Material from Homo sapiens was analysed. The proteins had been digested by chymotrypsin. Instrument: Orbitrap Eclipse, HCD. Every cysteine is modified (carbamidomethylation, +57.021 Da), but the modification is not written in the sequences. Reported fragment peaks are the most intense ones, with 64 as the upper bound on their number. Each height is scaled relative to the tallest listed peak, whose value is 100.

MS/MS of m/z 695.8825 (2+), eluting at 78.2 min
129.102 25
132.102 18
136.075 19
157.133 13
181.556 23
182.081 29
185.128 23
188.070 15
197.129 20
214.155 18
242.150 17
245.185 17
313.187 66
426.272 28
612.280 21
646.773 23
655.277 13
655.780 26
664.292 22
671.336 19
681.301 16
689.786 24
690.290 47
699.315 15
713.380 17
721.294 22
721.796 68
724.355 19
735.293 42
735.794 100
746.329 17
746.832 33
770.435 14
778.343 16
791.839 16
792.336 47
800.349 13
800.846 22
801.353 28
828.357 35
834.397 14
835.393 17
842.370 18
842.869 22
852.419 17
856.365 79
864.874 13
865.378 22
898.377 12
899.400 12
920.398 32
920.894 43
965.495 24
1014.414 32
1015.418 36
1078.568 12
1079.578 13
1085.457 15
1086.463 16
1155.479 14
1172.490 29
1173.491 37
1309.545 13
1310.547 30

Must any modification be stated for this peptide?
None to report.

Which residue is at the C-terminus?
That is tyrosine (Y).

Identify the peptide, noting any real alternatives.
LAQLIQDKLDAY
Posterior probability: 0.99

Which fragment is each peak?
mz,ion
182.08,y1
724.36,y6
852.42,y7
965.50,y8
1078.57,y9
185.13,b2
313.19,b3
426.27,b4
834.40,y7-18
835.39,y7-17
157.13,a2
136.08,Y immonium
1079.58,y9+i